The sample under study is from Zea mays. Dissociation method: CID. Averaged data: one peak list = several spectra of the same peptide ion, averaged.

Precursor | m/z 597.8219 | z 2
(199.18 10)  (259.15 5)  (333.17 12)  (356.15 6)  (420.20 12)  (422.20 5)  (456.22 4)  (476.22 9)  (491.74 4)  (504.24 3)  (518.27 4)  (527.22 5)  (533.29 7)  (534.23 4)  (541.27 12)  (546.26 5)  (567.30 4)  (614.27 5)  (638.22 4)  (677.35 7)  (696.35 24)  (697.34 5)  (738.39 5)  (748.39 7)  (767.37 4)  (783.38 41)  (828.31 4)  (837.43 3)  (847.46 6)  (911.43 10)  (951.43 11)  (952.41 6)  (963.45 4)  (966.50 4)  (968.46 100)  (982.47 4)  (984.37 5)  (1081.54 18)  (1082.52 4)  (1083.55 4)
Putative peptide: LLGQSYISGEK
Match probability: 0.99
Other candidates: none
Modifications: none
Molecular formula: C53H87N13O18
Calculated mass: 1193.6292 Da
Backbone bonds with an ion: 8 of 10
Explained peaks:
199.18  a2
333.17  y3
420.20  y4
456.22  y8++
476.22  y9-NH3++
533.29  y5
541.27  y10++
696.35  y6
697.34  y6 M+1
783.38  y7
911.43  y8
951.43  y9-NH3
968.46  y9
1081.54  y10